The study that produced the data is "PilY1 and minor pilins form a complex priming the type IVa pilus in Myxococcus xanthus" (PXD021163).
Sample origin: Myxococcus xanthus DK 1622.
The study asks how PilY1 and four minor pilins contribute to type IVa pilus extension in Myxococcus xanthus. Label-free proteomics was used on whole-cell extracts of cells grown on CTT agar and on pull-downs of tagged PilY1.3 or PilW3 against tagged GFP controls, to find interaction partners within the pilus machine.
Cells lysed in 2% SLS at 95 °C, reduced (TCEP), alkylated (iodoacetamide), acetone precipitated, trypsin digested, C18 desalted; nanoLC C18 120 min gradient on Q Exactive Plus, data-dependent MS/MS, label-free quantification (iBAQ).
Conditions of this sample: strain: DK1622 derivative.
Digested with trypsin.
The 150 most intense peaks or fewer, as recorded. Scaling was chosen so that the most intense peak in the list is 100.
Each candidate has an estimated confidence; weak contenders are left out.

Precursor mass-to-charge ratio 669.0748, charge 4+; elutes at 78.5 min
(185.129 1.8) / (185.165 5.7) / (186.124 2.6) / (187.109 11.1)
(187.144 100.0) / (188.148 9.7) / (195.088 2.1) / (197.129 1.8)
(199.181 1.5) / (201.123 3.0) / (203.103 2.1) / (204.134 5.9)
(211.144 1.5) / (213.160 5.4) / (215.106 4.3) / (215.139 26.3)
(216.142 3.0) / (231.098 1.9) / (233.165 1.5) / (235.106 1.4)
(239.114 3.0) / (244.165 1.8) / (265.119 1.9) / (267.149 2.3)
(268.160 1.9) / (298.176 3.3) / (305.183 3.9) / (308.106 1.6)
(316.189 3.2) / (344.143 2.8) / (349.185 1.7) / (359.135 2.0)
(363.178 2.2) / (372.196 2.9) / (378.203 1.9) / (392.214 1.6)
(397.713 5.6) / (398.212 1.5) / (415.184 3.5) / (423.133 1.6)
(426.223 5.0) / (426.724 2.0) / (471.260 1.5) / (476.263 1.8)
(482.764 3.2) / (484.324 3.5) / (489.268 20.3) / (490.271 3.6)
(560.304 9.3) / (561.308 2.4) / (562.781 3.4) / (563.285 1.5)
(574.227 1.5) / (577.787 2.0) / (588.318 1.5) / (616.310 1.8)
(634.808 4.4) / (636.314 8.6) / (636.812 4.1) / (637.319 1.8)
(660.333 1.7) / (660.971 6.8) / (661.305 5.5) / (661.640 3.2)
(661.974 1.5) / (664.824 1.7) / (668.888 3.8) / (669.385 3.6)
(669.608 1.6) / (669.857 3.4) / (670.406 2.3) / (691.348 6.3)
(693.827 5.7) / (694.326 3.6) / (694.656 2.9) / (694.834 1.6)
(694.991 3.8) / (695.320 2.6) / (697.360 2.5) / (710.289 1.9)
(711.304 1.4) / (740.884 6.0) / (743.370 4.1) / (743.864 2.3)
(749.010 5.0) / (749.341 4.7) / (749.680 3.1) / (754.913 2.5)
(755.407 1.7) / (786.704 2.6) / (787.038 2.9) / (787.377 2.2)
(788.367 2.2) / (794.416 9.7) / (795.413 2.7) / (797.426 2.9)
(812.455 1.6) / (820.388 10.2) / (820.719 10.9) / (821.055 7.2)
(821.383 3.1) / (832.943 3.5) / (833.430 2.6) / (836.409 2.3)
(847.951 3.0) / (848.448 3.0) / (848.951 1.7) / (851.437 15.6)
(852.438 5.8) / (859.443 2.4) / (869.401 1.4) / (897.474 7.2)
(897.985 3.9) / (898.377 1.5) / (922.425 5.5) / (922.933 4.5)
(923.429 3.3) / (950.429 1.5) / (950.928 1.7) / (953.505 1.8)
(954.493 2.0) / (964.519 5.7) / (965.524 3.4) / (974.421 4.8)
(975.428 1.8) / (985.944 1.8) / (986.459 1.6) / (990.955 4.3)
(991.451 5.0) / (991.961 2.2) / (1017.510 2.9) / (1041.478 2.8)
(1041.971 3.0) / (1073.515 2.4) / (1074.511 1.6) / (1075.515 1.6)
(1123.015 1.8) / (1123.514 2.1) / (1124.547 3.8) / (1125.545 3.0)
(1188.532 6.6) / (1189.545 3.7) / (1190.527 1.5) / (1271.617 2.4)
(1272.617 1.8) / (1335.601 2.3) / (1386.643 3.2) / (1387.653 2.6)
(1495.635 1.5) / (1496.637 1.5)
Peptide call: TLTLYTHGDWVDFC(+57.02)LGPHAPSTGK, probability 99%
Elemental formula: C121H177N31O36S
Calculated mass: 2672.2693 Da
Precursor mass error: +0.3 ppm
Share of listed intensity explained: 71%
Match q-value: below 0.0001
Stretches of unproven order: T1-L2, G8-D9, G23-K24
Fragment assignments: 186.124 y2-H2O, 187.109 y2-NH3, 187.144 a2, 188.148 a2 13C, 195.088 internal-HG, 197.129 b2-H2O, 204.134 y2, 215.139 b2, 216.142 b2 13C, 239.114 internal-TH, 265.119 internal-YT, 298.176 b3-H2O, 305.183 y3, 308.106 internal-FC(+57.02), 316.189 b3, 349.185 y7++, 359.135 internal-GDW, 363.178 internal-GPHA, 378.203 internal-TLY, 392.214 y4, 397.713 y8++, 398.212 y8++ 13C, 423.133 internal-DFC(+57.02), 426.223 y9++, 426.724 y9++ 13C, 471.260 y5-H2O, 482.764 y10++, 489.268 y5, 490.271 y5 13C, 560.304 y6, 561.308 y6 13C, 562.781 y11++, 563.285 y11++ 13C, 636.314 y12++, 636.812 y12++ 13C, 637.319 y12++ 13C2, 660.971 y18+++, 661.305 y18+++ 13C, 661.640 y18+++ 13C2, 661.974 y18+++ 13C3, 664.824 precursor-NH3++++, 693.827 y13++, 694.326 y13++ 13C, 694.834 y13++ 13C2, 697.360 y7, 743.370 y14++, 749.010 y20+++, 749.341 y20+++ 13C, 749.680 y20+++ 13C2, 786.704 y21+++, 787.038 y21+++ 13C, 787.377 y21+++ 13C2, 794.416 y8, 795.413 y8 13C, 820.388 y22+++, 820.719 y22+++ 13C, 821.055 y22+++ 13C2, 821.383 y22+++ 13C3, 833.430 y9-H2O, 836.409 y15++, 851.437 y9, 852.438 y9 13C, 922.425 y17++, 922.933 y17++ 13C, 923.429 y17++ 13C2, 964.519 y10, 965.524 y10 13C, 990.955 y18++, 991.451 y18++ 13C, 991.961 y18++ 13C2, 1041.478 y19++, 1041.971 y19++ 13C, 1123.015 y20++, 1123.514 y20++ 13C, 1124.547 y11, 1125.545 y11 13C, 1271.617 y12, 1272.617 y12 13C, 1386.643 y13, 1387.653 y13 13C
Apparently also in the isolation window: DVEALVLGGHGDDM(+15.99)VPLVR (3+), giving 344.143 b3, 415.184 b4, 484.324 y4, 1017.510 y9